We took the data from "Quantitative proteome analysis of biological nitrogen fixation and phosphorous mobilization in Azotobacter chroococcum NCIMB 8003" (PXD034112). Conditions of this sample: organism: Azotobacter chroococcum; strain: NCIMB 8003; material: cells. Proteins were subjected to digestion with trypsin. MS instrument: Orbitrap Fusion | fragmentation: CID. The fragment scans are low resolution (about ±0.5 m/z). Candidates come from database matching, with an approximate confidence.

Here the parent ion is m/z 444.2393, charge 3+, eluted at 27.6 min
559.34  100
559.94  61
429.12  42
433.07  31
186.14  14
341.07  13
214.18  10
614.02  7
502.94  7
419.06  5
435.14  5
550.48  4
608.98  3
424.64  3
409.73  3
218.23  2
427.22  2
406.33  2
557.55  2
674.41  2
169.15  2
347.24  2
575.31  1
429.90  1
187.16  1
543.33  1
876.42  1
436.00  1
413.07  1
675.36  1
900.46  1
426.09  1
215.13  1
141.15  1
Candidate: NVLKEGDEVEAK
Estimated confidence: 0.99
Modified residues: none
Elemental formula: C56H95N15O22
Mass error: +13.9 ppm
Bond coverage: 5 of 11
Precursor neutral mass: 1329.696 Da
Residues whose order the peaks leave open: E5-E10, A11-K12
What each peak is: a2 at 186.14, b2 at 214.18, y2 at 218.23, y9++ at 502.94, y10-H2O++ at 550.48, y10++ at 559.34, y11++ at 608.98, y8 at 876.42